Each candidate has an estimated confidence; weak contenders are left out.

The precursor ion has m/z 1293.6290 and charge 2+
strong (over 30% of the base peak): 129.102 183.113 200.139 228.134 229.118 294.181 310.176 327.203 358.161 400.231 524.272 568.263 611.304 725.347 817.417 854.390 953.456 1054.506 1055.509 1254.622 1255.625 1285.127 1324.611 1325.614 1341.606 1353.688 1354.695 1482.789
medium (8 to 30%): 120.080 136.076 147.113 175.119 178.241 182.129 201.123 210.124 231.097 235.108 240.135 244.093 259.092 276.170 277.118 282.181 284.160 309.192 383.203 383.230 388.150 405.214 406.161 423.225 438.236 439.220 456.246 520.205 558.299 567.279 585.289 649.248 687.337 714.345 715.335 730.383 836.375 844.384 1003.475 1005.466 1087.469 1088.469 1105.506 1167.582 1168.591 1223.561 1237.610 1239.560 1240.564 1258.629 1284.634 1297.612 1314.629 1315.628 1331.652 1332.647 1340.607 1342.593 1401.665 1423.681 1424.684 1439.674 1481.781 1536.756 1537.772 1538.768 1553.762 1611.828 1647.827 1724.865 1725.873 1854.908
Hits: {"QVVEEFEN[Deamidated]EKVSITVENSTEFK": "60%", "QVVEEFENEKVSITVENSTEFK with an M+1 precursor": "20%"}
The 1 Da shift has two readings: isotope or deamidation.
Fragment annotation under the best match: [(200.139, "a2+"), (228.134, "b2+"), (294.181, "y2+"), (1055.509, "y9+ isotope"), (854.390, "y7+"), (1054.506, "y9+"), (1285.127, "precursor-NH3++"), (1254.622, "y11+"), (1354.695, "y12+ isotope"), (725.347, "y6+"), (310.176, "b3-NH3+"), (229.118, "int(VE)"), (183.113, "int(SI-H2O)"), (327.203, "b3+"), (129.102, "y1-H2O+"), (1353.688, "y12+"), (611.304, "y5+"), (568.263, "b5-NH3+"), (524.272, "y4+"), (358.161, "int(VEE)"), (953.456, "y8+"), (259.092, "int(EE)"), (405.214, "y3-H2O+"), (210.124, "b2-H2O+"), (309.192, "b3-H2O+"), (1315.628, "b11-H2O+ isotope"), (439.220, "b4-NH3+"), (1088.469, "b9-H2O+ isotope"), (1314.629, "b11-H2O+"), (1284.634, "precursor-H2O++"), (147.113, "y1+"), (423.225, "y3+"), (585.289, "b5+"), (567.279, "b5-H2O+"), (1168.591, "y10+ isotope"), (438.236, "b4-H2O+"), (1167.582, "y10+"), (1087.469, "b9-H2O+"), (456.246, "b4+"), (120.080, "immonium F"), (1725.873, "y15+"), (244.093, "int(EN)"), (1854.908, "y16+"), (388.150, "int(EEF-H2O)"), (277.118, "int(EF)"), (1481.781, "y13+"), (406.161, "int(EEF)"), (201.123, "int(SI)"), (714.345, "b6-H2O+"), (836.375, "y7-H2O+"), (1401.665, "b12-H2O+"), (231.097, "int(TE)"), (715.335, "b6-NH3+"), (276.170, "y2-H2O+")]

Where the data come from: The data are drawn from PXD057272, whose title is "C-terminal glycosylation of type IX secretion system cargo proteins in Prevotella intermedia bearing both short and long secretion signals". This sample is of Prevotella intermedia ATCC 25611 = DSM 20706 origin. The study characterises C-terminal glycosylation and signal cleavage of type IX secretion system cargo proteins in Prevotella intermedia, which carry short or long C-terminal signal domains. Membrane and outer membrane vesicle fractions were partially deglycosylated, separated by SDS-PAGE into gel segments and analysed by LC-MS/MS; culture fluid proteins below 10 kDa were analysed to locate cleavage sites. Protease used: trypsin. Spectrometer: Orbitrap Fusion Lumos.